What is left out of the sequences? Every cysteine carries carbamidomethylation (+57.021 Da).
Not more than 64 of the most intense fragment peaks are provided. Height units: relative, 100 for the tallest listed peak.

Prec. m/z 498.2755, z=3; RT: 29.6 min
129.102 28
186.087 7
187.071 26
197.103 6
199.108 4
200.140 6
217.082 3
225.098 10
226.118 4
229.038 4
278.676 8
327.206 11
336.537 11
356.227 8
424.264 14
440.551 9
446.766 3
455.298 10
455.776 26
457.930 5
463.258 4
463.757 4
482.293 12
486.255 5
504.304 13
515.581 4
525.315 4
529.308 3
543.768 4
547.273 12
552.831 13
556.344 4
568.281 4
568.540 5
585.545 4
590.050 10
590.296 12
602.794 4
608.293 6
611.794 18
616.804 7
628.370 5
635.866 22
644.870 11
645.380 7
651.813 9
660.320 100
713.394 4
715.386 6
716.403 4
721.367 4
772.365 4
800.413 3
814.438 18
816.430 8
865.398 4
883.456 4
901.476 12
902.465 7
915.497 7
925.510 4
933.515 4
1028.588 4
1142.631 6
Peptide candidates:
  KNIVTPRTPPPSQ(+0.98)G	more likely than not, 75%
  KNIVTPRTPPPSQG selected as M+1	less likely, 20%
The extra dalton could be deamidation or an isotope peak.
Protein match: Myelin basic protein (MBP, P02686); Residues: 225-238; Protein's organism: Homo sapiens
Fragment matches (first sequence): y2-H2O = 187.071; b2-NH3 = 226.118; b5++ = 278.676; b6++ = 327.206; b3 = 356.227; b8-H2O++ = 446.766; b4 = 455.298; b8++ = 455.776; b9++ = 504.304; b10++ = 552.831; b5 = 556.344; b12-H2O++ = 635.866; b12++ = 644.870

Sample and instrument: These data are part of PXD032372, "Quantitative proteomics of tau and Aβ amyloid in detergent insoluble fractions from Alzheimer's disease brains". The origin of the sample is Homo sapiens. Sample details: material: frontal cortex; clinical group: Alzheimer's disease. Digest: Lys-N. The peptide ions were fragmented by HCD; the mass spectrometer was Orbitrap Eclipse.